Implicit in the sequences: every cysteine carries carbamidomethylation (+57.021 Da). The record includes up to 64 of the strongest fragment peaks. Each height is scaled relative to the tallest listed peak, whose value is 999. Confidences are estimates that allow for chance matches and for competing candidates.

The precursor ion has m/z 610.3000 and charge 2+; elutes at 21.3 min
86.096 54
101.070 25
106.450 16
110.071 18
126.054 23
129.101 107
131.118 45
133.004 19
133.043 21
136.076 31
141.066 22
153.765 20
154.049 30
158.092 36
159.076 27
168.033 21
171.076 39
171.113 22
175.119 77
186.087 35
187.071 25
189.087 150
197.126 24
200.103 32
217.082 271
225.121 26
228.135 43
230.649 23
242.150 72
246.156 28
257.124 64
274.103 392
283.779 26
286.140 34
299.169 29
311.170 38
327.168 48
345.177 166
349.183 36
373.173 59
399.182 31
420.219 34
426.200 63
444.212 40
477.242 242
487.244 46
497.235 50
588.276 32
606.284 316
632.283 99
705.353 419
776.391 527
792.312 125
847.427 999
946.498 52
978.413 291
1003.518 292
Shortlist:
- SEGVAAVEGASSR, 99%
Modified residues: none
Formula: C48H82N16O21
Calculated monoisotopic mass: 1218.5840 Da
Intensity explained: 76%
Source protein: Uncharacterized protein (TGME49_254300, S8FDG7)
Protein's organism: Toxoplasma gondii
Neutral mass: 1218.585 Da
Peaks accounted for:
* 141.07 = int(AS-H2O)
* 158.09 = y1-NH3+
* 159.08 = int(AS)
* 171.11 = int(VA)
* 175.12 = y1+
* 187.07 = int(EG)
* 189.09 = a2+
* 217.08 = b2+
* 228.14 = int(GVA)
* 242.15 = int(VAA)
* 274.10 = b3+
* 286.14 = int(EGV)
* 299.17 = int(GVAA)
* 345.18 = a4+
* 349.18 = y3+
* 373.17 = b4+
* 420.22 = y4+
* 426.20 = b5-H2O+
* 444.21 = b5+
* 477.24 = y5+
* 497.24 = b6-H2O+
* 588.28 = y6-H2O+
* 606.28 = y6+
* 705.35 = y7+
* 776.39 = y8+
* 847.43 = y9+
* 946.50 = y10+
* 1003.52 = y11+

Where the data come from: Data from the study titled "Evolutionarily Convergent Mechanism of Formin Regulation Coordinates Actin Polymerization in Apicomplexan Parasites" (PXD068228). Material from Toxoplasma gondii ME49 was analysed. Sample details: strain: ME49; extract: in-gel tryptic digest. Proteolysis was carried out with trypsin. Measured on Orbitrap Eclipse.